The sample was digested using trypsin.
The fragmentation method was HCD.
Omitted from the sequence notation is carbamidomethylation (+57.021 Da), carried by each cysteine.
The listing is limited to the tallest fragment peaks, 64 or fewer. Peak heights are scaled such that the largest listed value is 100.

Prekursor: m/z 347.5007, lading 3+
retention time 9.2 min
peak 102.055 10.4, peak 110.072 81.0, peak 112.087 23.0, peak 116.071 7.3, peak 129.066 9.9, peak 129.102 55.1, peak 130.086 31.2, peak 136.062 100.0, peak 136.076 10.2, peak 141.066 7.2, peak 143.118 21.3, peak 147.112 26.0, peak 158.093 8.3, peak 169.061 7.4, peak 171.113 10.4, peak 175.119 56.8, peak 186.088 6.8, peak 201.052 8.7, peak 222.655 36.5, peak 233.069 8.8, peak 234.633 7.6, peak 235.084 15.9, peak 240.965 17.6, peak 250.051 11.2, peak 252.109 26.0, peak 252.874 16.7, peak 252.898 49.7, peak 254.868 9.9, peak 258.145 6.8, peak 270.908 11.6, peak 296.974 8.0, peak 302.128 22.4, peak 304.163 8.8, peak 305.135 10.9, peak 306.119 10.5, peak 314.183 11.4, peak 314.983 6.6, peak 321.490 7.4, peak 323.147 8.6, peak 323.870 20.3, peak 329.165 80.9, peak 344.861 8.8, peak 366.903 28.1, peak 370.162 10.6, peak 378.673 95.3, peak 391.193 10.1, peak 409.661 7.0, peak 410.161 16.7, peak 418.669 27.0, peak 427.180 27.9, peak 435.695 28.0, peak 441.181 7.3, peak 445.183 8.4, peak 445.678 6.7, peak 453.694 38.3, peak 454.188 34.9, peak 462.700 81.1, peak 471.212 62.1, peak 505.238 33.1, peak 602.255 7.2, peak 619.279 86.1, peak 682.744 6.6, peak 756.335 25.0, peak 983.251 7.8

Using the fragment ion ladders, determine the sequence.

The neutral mass is 1039.480 Da for the 3+ precursor at m/z 347.5007.

Reading from the C-terminal end, the y series starts at water plus a proton (19.018):
y1 175.119: +156.101 = R
y2 304.163: +129.044 = E
y3 391.193: +87.030 = S
y4 505.238: +114.045 = N
y5 619.279: +114.041 = N
y6 756.335: +137.056 = H
Subtracting the last y ion from MH+: 284.15 = a gap that could be Q + R

Partial sequence: [gap 284.15]HNNSER.

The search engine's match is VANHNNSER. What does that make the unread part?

284.15: VAN, 284.148 by calculation
Total: 1039.480 Da calculated, 1039.480 Da from the precursor.

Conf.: 99%
Fragment matches: 175.119 -> y1, 304.163 -> y2, 391.193 -> y3, 505.238 -> y4, 619.279 -> y5, 756.335 -> y6, 378.673 -> y6++, 435.695 -> y7++, 471.212 -> y8++, 171.113 -> b2, 158.093 -> y1-NH3, 602.255 -> y5-NH3, 370.162 -> y6-NH3++, 427.180 -> y7-NH3++, 462.700 -> y8-NH3++, 143.118 -> a2, 186.088 -> int(AN), 252.109 -> int(NH), 323.147 -> int(ANH), 102.055 -> imm. E, 110.072 -> imm. H, 112.087 -> imm. R-NH3